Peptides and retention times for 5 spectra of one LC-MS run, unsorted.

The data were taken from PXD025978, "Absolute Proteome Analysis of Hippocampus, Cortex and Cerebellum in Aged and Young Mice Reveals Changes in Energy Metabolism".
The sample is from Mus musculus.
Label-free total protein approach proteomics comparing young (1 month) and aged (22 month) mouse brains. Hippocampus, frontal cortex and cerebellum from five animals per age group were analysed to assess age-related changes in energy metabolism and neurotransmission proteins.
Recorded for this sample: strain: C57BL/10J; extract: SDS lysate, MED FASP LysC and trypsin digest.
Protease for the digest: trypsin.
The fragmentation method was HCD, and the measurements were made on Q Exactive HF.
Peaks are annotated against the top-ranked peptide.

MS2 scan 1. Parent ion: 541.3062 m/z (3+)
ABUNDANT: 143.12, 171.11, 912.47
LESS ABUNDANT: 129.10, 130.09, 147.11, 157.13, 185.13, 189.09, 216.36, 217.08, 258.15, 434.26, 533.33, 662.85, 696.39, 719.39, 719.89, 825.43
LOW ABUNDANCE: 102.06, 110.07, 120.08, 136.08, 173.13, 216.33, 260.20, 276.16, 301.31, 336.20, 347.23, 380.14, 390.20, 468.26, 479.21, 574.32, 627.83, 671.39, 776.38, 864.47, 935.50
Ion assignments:
imm. E 102.06
imm. H 110.07
y1-18 129.10
y1-17 130.09
y1 147.11
a2 157.13
b2 185.13
y2-18 258.15
y2 276.16
y3 390.20
y5 574.32
y12^2+ 662.85
y13^2+ 719.39
y13^2+ iso1 719.89
y7 776.38
Peptide call: ALIAARHLSDAINEK (confident, 99%)
Retention time: 48.3 min

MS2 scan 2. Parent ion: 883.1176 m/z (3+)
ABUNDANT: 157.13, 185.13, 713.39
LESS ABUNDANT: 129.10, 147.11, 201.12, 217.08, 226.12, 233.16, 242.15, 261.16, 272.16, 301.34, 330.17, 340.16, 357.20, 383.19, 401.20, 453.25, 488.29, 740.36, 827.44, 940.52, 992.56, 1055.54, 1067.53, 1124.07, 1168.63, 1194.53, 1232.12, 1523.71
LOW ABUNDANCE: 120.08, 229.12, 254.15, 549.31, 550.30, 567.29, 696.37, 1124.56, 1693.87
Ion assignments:
y1-18 129.10
y1 147.11
a2 157.13
b2 185.13
int LS 201.12
int SE 217.08
int PQ 226.12
int LD 229.12
b3-18 254.15
y2 261.16
b3 272.16
int LSE 330.17
int NPQ 340.16
y6^2+ 357.20
b4-18 383.19
b4 401.20
int LNPQ 453.25
y4 488.29
int PQNIN 567.29
y6-17 696.37
y6 713.39
b14^2+ 740.36
y7 827.44
y8 940.52
y9 1055.54
y19^2+ 1067.53
y20^2+ 1124.07
y10 1168.63
y22^2+ 1232.12
y15 1693.87
Peptide call: ALSEISESHPNSNLLDLNPQNINK (confident, 99%)
Retention time: 81.1 min

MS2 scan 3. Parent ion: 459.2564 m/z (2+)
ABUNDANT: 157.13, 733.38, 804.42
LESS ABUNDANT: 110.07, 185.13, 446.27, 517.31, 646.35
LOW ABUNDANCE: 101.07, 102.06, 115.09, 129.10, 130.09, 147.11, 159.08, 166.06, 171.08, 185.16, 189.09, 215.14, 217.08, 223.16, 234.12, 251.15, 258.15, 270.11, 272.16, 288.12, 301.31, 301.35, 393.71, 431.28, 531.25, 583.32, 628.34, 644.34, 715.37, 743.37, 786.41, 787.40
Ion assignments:
imm. E 102.06
a2 157.13
int AS 159.08
b2 185.13
int SE-28 189.09
int SE 217.08
int ASE-18 270.11
b3 272.16
int ASE 288.12
y8-18^2+ 393.71
y4 446.27
y5 517.31
y6-18 628.34
y6 646.35
b7 715.37
y7 733.38
y8-18 786.41
y8 804.42
Peptide call: IASEASRLA (confident, 99%)
Retention time: 31.3 min

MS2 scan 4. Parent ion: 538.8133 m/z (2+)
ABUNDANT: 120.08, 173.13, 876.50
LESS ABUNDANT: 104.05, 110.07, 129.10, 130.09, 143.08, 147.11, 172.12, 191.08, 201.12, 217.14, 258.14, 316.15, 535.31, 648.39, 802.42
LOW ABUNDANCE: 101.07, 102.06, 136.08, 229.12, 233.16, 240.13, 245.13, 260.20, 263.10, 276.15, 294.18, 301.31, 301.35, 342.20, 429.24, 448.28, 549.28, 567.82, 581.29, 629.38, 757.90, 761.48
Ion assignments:
y1-18 129.10
y1-17 130.09
y1 147.11
a2 173.13
b2 201.12
int ID 229.12
y2 260.20
b3 316.15
int IDI 342.20
b4 429.24
y4 448.28
y5 535.31
y6 648.39
y7 761.48
y8 876.50
Peptide call: SIDILSSTIK (confident, 99%)
Retention time: 76.9 min

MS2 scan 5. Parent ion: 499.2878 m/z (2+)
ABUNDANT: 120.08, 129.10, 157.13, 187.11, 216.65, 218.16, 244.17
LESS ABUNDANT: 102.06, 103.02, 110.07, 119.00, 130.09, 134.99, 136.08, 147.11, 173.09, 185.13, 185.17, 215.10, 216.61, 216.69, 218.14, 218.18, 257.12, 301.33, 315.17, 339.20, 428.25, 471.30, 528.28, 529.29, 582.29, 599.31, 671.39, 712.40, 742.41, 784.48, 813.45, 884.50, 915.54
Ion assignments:
y1-18 129.10
y1-17 130.09
y1 147.11
a2 157.13
b2 185.13
y2 244.17
int ATAA 315.17
b4-18 339.20
b5 428.25
y7 712.40
y8 813.45
Peptide call: LATAATQPPK (confident, 99%)
Retention time: 86.9 min